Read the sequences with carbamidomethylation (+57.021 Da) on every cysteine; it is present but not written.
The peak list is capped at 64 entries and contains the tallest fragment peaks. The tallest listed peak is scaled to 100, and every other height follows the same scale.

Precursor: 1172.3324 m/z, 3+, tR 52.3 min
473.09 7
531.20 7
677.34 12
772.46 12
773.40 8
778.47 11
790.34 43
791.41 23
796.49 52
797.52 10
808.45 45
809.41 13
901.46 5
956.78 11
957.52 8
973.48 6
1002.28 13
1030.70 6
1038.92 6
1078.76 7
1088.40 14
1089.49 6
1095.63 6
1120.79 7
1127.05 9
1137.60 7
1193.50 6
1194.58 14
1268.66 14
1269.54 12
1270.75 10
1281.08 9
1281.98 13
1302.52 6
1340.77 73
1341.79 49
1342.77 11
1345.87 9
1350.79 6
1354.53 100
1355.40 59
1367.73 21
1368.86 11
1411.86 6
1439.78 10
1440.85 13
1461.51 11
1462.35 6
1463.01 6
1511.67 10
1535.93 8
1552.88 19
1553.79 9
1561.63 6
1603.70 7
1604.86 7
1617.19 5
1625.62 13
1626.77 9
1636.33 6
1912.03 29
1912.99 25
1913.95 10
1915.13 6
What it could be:
* HQQTVTIPPKSSLSVPYVIVPLKTGLQEVEVK (fairly high)
PTMs: none | Formula: C161H268N40O47 | Theoretical neutral mass: 3513.9811 Da | Error: -1.6 ppm | Share of listed intensity explained: 55% | Cleavages seen: 8 of 31 | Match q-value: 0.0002 | Taxon: Homo sapiens | Residues whose order the peaks leave open: H1-Q2, Q3-V5, T6-I7, P8-V15, P16-V18, P21-T24, G25-K32
Marked peaks:
y(8) 901.46
y(12) 1340.77
y(13) 1439.78
y(14) 1552.88
y(17) 1912.03
y(17)²⁺ 956.78
y(25)²⁺ 1354.53
y(27)²⁺ 1461.51
y(30)²⁺ 1625.62
b(7) 808.45
b(15) 1603.70
b(19)²⁺ 1038.92
b(20)²⁺ 1088.40
y(14)-NH3 1535.93
b(6)-H2O 677.34
b(7)-H2O 790.34
y(9) or b(9) 1002.28
b(7)-H2O M+1 791.41
b(7) M+1 809.41
y(12) M+1 1341.79
y(14) M+1 1553.79
b(15) M+1 1604.86
y(17) M+1 1912.99

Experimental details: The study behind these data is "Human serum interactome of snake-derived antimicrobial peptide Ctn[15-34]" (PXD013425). Sampled organism(s): Homo sapiens. The proteins were cleaved with trypsin. Setup: LTQ Orbitrap Velos, CID. Fragment masses are of low resolution, good to about 0.5 m/z.